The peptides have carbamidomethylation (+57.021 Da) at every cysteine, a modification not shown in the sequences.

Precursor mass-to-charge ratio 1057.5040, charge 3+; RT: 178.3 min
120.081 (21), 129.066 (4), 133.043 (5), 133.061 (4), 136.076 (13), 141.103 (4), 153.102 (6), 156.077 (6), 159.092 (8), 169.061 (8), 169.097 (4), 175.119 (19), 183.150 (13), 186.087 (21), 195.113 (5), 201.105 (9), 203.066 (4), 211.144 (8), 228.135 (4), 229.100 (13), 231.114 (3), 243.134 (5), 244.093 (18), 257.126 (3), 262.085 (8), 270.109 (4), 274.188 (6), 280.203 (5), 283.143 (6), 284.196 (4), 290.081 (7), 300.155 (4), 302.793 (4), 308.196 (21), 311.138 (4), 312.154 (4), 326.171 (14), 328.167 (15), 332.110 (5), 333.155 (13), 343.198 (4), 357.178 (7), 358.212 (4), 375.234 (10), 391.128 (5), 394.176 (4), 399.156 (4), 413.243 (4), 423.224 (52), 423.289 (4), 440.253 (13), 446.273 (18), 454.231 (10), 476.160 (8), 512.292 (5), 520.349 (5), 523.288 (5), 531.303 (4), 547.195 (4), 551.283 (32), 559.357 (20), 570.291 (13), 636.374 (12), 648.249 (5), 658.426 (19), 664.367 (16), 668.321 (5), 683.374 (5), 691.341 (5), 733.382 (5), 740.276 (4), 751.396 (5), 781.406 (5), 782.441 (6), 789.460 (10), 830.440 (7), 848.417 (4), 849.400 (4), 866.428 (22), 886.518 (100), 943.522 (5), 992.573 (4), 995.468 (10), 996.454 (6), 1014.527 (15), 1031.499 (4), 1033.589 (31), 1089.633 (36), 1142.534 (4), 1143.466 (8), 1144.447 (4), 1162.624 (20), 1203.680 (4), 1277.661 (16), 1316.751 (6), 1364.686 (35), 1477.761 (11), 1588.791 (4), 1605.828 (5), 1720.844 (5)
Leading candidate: GQFYTCEWAPPIDQLSDEFPMVLATVR (99%)
Monoisotopic mass: 3169.4889 Da
Error: +0.4 ppm
Matched intensity: 72%
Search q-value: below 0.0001
Measured neutral mass: 3169.490 Da
Order not shown by the fragments: G1-Q2, Y4-A9, P10-I12
Peak labels: y1 175.119, y2 274.188, y3 375.234, y4 446.273, y5 559.357, y6 658.426, y7 789.460, y8 886.518, y9 1033.589, y10 1162.624, y11 1277.661, y12 1364.686, y13 1477.761, y14 1605.828, y15 1720.844, y18 2+ 1014.527, b2 186.087, b3 333.155, b9 1143.466, y3-NH3 358.212, y14-NH3 1588.791, b2-NH3 169.061, b6-NH3 740.276, internal AP-CO 141.103, internal AP 169.097, internal PI-CO 183.150, internal PP 195.113, internal PM-CO 201.105, internal SD 203.066, internal PI 211.144, internal PM 229.100, internal MV 231.114, internal DQ 244.093, internal TC 262.085, internal FY-CO 283.143, internal CE 290.081, internal PPI 308.196, internal FY 311.138, internal PID 326.171, internal PMV 328.167, internal SDE 332.110, internal IDQ 357.178, internal TCE 391.128, internal PPID 423.224, internal PIDQ 454.231, internal CEW 476.160, internal PMVLA 512.292, internal CEWA 547.195, internal PPIDQ 551.283, internal PPIDQL 664.367, imm. F 120.081, imm. C(cam) 133.043, imm. Y 136.076, imm. W 159.092
Likely interfering peptide: LGIEEGTVLNPPIFDLFLK [z=2] - b3 284.196, b4 413.243, y4 520.349, y6 782.441, y9 1089.633, y10 1203.680

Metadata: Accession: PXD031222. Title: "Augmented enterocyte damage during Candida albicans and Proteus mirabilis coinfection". Species listed for the study: Candida albicans and Proteus mirabilis HI4320. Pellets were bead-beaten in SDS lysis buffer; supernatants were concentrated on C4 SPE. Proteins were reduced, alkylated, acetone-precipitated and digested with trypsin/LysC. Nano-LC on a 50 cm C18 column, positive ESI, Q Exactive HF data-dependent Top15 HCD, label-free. Recorded for this sample: strain: HI4320; medium: KBM cell culture medium; treatment: none (unconditioned medium); time: 5 h. Peptides were generated by digestion with trypsin. Acquisition was done on Q Exactive HF.